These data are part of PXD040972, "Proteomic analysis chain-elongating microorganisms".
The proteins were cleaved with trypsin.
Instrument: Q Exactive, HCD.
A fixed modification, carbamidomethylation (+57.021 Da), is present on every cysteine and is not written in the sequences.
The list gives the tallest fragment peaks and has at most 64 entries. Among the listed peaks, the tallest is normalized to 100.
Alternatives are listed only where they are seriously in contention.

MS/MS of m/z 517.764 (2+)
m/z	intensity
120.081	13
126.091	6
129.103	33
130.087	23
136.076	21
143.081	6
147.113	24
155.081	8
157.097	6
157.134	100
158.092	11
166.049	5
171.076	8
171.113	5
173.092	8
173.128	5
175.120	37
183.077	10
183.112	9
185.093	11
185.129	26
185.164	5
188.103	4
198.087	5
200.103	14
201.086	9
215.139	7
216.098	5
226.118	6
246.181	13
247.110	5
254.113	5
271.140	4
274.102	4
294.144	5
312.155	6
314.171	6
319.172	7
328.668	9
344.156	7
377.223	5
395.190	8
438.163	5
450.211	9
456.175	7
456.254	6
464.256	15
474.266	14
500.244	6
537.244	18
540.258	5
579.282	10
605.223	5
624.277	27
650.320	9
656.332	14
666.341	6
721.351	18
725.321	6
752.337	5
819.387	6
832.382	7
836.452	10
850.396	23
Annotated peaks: 147.11 is y1 +K, 246.18 is y2 +V, 377.22 is y3 +M, 464.26 is y4 +S, 579.28 is y5 +D, 650.32 is y6 +A, 721.35 is y7 +A, 850.40 is y8 +E, 185.13 is b2 +AI, 314.17 is b3 +E, 456.25 is b5 +AA, 129.10 is y1-H2O, 130.09 is y1-NH3, 832.38 is y8-H2O, 157.13 is a2, 274.10 is internal ADS
Peptide: AIEAADSMVK
Match confidence: near certain, 99%
Molecular formula: C43H75N11O16S
Calculated mass: 1033.5114 Da
Matched intensity: 44%
Precursor neutral mass: 1033.513 Da
Peptide ends: one end was not made by the enzyme
Order taken from the database: A1-I2